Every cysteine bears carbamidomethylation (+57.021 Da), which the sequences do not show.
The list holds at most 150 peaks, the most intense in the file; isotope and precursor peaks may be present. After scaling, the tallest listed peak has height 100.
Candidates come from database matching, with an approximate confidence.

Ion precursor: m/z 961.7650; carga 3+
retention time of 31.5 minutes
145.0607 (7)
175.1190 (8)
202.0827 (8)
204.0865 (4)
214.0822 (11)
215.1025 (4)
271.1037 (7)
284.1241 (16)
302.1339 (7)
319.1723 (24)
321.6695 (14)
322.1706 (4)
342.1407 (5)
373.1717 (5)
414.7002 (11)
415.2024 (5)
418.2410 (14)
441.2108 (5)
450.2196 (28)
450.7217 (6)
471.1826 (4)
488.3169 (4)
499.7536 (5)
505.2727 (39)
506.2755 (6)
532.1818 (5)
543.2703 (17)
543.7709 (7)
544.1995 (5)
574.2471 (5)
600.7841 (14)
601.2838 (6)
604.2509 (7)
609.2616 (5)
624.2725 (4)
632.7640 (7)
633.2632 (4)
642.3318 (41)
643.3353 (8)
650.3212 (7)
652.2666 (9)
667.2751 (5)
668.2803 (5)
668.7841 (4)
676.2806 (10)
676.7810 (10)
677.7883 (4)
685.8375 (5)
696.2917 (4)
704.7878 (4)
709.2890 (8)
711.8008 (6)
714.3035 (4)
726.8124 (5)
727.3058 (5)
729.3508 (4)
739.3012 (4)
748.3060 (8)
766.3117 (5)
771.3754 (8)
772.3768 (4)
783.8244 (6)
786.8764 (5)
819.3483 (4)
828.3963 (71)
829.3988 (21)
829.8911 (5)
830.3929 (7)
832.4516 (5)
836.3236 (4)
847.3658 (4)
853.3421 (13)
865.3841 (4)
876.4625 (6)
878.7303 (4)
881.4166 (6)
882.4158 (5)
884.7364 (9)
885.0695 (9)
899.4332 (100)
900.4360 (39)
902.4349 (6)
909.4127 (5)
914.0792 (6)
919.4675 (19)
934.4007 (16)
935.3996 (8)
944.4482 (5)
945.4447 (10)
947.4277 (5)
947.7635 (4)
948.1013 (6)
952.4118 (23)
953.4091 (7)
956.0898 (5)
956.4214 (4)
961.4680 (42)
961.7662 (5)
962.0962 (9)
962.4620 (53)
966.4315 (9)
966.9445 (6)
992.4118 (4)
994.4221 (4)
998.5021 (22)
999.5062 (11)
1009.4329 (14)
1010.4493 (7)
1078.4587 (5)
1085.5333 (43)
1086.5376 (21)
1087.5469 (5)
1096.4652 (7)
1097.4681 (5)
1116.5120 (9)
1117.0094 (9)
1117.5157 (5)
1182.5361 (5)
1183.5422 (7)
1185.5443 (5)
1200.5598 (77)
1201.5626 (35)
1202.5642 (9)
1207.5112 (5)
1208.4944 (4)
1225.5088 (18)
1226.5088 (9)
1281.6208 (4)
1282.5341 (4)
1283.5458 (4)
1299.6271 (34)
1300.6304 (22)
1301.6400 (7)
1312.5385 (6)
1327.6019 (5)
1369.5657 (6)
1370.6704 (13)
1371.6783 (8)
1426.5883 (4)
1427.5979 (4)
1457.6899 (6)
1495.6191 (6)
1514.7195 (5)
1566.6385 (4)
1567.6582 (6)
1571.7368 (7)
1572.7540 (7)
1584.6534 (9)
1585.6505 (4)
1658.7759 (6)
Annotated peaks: y1 (175.1190) | y3 (319.1723) | y4 (418.2410) | y5 (505.2727) | y6 (642.3318) | y6^2+ (321.6695) | y7 (771.3754) | y8 (828.3963) | y8^2+ (414.7002) | y9 (899.4332) | y9^2+ (450.2196) | y10 (998.5021) | y10^2+ (499.7536) | y11 (1085.5333) | y11^2+ (543.2703) | y12 (1200.5598) | y12^2+ (600.7841) | y13 (1299.6271) | y13^2+ (650.3212) | y14 (1370.6704) | y14^2+ (685.8375) | y15 (1457.6899) | y15^2+ (729.3508) | y16 (1514.7195) | y17 (1571.7368) | y18 (1658.7759) | y21^2+ (966.4315) | y25^2+ (1116.5120) | y29^3+ (884.7364) | b1 (145.0607) | b6 (652.2666) | b7 (709.2890) | b8 (766.3117) | b9 (853.3421) | b10 (952.4118) | b11 (1009.4329) | b12 (1096.4652) | b13 (1225.5088) | b14 (1312.5385) | b15 (1369.5657) | b16 (1426.5883) | b18 (1584.6534) | y9-H2O (881.4166) | y9-H2O^2+ (441.2108) | y12-NH3 (1183.5422) | y13-H2O (1281.6208) | b2-H2O (214.0822) | b8-H2O (748.3060) | b10-H2O (934.4007) | b12-H2O (1078.4587) | b13-H2O^2+ (604.2509) | b15-H2O^2+ (676.2806) | b16-H2O^2+ (704.7878) | b18-H2O (1566.6385) | b18-H2O^2+ (783.8244) | a6 (624.2725) | prec-NH3^3+ (956.0898) | prec^3+ (961.7662) | internal GGS (202.0827) | internal VD (215.1025) | internal PAD (284.1241) | internal VDS (302.1339) | internal VGSE (373.1717) | y6^2+ M+1 (322.1706) | y8^2+ M+1 (415.2024) | y9^2+ M+1 (450.7217) | y5 M+1 (506.2755) | y11^2+ M+1 (543.7709) | y12^2+ M+1 (601.2838) | y6 M+1 (643.3353) | b15-H2O^2+ M+1 (676.7810) | y7 M+1 (772.3768) | y8 M+1 (829.3988) | y9-H2O M+1 (882.4158) | y29^3+ M+1 (885.0695) | y9 M+1 (900.4360) | b10-H2O M+1 (935.3996) | b10 M+1 (953.4091) | prec-NH3^3+ M+1 (956.4214) | prec^3+ M+1 (962.0962) | y10 M+1 (999.5062) | y11 M+1 (1086.5376) | y11 M+2 (1087.5469) | b12 M+1 (1097.4681) | y25^2+ M+1 (1117.0094) | y25^2+ M+2 (1117.5157) | y12 M+1 (1201.5626) | y12 M+2 (1202.5642) | b13 M+1 (1226.5088) | y13 M+1 (1300.6304) | y13 M+2 (1301.6400) | y14 M+1 (1371.6783) | b16 M+1 (1427.5979) | b18 M+1 (1585.6505)
Leading candidate: [Carbamyl]-TSPADHGGSVGSESGGSAVDSVAGEHSVSGR [0.99]
Chemical formula: C113H179N39O50; Calculated monoisotopic mass: 2882.2663 Da; Precursor mass error: +2.4 ppm; Backbone bonds with an ion: 26 of 30

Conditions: The sample was obtained from Homo sapiens. Proteolysis: trypsin. The spectra were recorded with HCD fragmentation.